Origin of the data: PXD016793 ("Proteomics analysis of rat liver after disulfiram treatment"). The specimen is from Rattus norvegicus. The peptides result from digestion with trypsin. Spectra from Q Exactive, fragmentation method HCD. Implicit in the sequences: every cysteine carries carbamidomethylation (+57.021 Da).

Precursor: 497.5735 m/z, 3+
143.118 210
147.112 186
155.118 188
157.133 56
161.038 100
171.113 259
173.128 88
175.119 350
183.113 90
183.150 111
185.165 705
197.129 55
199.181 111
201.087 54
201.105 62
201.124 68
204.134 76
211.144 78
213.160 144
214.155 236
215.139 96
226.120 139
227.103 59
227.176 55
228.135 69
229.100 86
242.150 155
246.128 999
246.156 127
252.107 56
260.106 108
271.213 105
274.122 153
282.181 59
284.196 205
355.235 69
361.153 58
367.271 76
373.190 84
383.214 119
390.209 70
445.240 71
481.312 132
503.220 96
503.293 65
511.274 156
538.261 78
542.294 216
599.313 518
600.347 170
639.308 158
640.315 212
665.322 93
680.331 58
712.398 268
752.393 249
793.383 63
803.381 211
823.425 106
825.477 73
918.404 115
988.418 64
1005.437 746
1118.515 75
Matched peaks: 175.119 = y1 +R, 246.156 = y2 +A, 383.214 = y3 +H, 511.274 = y4 +Q, 640.315 = y5 +E, 803.381 = y6 +Y, 918.404 = y7 +D, 1005.437 = y8 +S, 503.220 = y8(2+), 1118.515 = y9 +I, 213.160 = b2 +LV, 373.190 = b3 +C, 988.418 = y8-NH3, 185.165 = a2, 361.153 = internal-CIS
Match: LVCISDYEQHAR, 0.99
Formula: C63H99N19O21S | Calculated mass: 1489.6984 Da | Precursor mass error: +0.2 ppm | Bonds covered: 10 of 11 | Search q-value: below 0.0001 | From protein: 2-Hydroxyacid oxidase 1 (Hao1, B0BNF9) | Protein positions: 5-16 | Residues the ladder does not order: L1-V2
Probably mixed in: AVILGPPGSGK (2+), giving 147.112 = y1, 171.113 = b2, 204.134 = y2, 284.196 = b3, 445.240 = y5, 542.294 = y6, 599.313 = y7, 712.398 = y8, 825.477 = y9